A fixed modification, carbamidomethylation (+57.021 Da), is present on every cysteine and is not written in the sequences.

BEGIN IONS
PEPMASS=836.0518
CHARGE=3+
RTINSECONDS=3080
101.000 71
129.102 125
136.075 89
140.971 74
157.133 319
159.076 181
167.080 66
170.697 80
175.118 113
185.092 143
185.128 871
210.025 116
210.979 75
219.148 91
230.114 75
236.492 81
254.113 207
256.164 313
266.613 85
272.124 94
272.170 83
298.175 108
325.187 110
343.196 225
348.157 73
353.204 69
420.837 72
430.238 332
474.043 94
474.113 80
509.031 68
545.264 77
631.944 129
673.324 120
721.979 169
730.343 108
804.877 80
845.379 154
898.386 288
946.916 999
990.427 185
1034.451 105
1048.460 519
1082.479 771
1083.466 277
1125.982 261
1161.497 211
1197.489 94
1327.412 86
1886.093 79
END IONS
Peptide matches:
- IAASPSSPPEYKDDPDYQDASPR, probability 0.99
Molecular formula: C108H160N28O41 | Precursor mass error: +1.6 ppm | Matched intensity: 72% | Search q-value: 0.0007 | Source protein: ENTH domain-containing protein (AXG93_3524s1160, A0A176WT54) | Residues: 583-605 | Taxon: Marchantia polymorpha
Annotation:
- y1, 175.118
- y2, 272.170
- y4, 430.238
- y5, 545.264
- y6, 673.324
- y9, 1048.460
- y15++, 898.386
- y16++, 946.916
- y17++, 990.427
- y19++, 1082.479
- y20++, 1125.982
- y21++, 1161.497
- b2, 185.128
- b3, 256.164
- b4, 343.196
- b4-H2O, 325.187
- a2, 157.133
- internal AS, 159.076
- internal SP-H2O, 167.080
- internal SP, 185.092
- internal AAS, 230.114
- internal SPS-H2O, 254.113
- internal SPS, 272.124
- immonium Y, 136.075

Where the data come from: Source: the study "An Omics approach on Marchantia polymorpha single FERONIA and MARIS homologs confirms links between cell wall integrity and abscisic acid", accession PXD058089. Sample source (organism): Marchantia polymorpha. The enzyme used for digestion was trypsin. These are HCD spectra acquired on Q Exactive Plus.